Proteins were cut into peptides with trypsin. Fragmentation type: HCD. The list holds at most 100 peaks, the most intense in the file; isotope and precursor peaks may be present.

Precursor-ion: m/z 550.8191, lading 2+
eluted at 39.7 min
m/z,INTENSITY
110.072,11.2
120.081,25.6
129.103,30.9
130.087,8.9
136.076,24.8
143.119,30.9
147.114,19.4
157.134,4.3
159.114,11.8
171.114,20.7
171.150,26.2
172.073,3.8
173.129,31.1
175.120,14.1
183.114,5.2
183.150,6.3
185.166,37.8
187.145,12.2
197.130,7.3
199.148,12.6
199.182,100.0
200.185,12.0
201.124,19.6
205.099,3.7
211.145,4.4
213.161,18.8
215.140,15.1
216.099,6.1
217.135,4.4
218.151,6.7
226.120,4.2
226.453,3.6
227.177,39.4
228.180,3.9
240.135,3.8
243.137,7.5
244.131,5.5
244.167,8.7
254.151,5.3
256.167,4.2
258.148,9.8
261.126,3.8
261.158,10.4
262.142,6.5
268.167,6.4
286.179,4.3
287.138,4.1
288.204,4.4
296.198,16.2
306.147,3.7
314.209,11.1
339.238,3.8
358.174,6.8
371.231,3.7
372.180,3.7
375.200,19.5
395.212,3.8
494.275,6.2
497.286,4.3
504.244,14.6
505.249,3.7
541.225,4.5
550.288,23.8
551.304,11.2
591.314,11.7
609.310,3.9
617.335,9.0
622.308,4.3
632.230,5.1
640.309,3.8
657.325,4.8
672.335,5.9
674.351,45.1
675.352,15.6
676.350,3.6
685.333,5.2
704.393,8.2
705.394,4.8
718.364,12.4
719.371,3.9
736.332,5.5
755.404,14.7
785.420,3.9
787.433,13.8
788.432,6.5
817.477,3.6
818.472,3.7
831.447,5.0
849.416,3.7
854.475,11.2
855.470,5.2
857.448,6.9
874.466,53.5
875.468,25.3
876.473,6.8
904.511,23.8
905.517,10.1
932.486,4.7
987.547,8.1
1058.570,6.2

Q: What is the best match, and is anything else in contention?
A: LLSLGLENNK
Estimated probability: 0.99
Close rivals: none found

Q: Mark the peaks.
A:
mz,ion
129.10,y1-18
130.09,y1-17
147.11,y1
199.18,a2
200.19,a2 isotope
227.18,b2
228.18,b2 isotope
240.14,internal SLG-18
244.13,y2-17
258.15,internal SLG
261.16,y2
296.20,b3-18
314.21,b3
358.17,y3-17
371.23,internal LSLG
375.20,y3
494.28,y9^2
504.24,y4
505.25,y4 isotope
617.34,y5
657.33,y6-17
674.35,y6
675.35,y6 isotope
676.35,y6 2nd isotope
787.43,y7
788.43,y7 isotope
857.45,y8-17
874.47,y8
875.47,y8 isotope
876.47,y8 2nd isotope
987.55,y9

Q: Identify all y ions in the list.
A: y1, y2, y3, y4, y5, y6, y7, y8 and y9.